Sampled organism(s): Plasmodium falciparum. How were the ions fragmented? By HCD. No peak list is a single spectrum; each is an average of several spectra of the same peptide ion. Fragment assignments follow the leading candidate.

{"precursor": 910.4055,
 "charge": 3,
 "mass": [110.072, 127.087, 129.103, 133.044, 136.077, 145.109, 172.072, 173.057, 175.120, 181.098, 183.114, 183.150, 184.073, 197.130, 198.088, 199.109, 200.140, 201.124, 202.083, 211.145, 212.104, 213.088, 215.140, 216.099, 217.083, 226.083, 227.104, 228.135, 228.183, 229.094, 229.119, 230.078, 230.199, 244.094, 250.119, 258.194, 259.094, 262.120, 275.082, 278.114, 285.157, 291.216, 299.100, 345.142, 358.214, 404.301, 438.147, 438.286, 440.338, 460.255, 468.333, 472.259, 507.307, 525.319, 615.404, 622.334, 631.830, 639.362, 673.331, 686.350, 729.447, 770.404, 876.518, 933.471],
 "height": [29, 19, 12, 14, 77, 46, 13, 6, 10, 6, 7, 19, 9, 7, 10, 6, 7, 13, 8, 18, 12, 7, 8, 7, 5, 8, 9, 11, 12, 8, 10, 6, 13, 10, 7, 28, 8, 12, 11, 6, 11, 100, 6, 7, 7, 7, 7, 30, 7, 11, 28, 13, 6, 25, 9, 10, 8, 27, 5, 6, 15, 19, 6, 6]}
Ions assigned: 291.216: y1 +K[iTRAQ4plex], 438.286: y2 +F, 525.319: y3 +S, 639.362: y4 +N, 770.404: y5 +M, 933.471: y6 +Y, 258.194: b1 +[iTRAQ4plex]-I, 468.333: b3 +PI, 615.404: b4 +F, 729.447: b5 +N, 876.518: b6 +F, 507.307: y3-H2O, 622.334: y4-NH3, 230.199: a1, 440.338: a3, 183.150: internal-PI-CO, 184.073: internal-NS-H2O, 202.083: internal-NS, 211.145: internal-PI, 250.119: internal-NY-CO, 262.120: internal-FN, 275.082: internal-C[Carbamidomethyl]N, 278.114: internal-NY, 358.214: internal-PIF, 438.147: internal-YC[Carbamidomethyl]N, 472.259: internal-PIFN, 133.044: immonium C(cam), 136.077: immonium Y, 145.109: cleaved tag
Candidates:
1. [iTRAQ4plex]-IPIFNFNS[Phospho]DSYC[Carbamidomethyl]NYMNSFK[iTRAQ4plex] [0.50]
2. [iTRAQ4plex]-IPIFNFNSDS[Phospho]YC[Carbamidomethyl]NYMNSFK[iTRAQ4plex] [0.40]
3. [iTRAQ4plex]-IPIFNFNSDSY[Phospho]C[Carbamidomethyl]NYMNSFK[iTRAQ4plex] [0.05]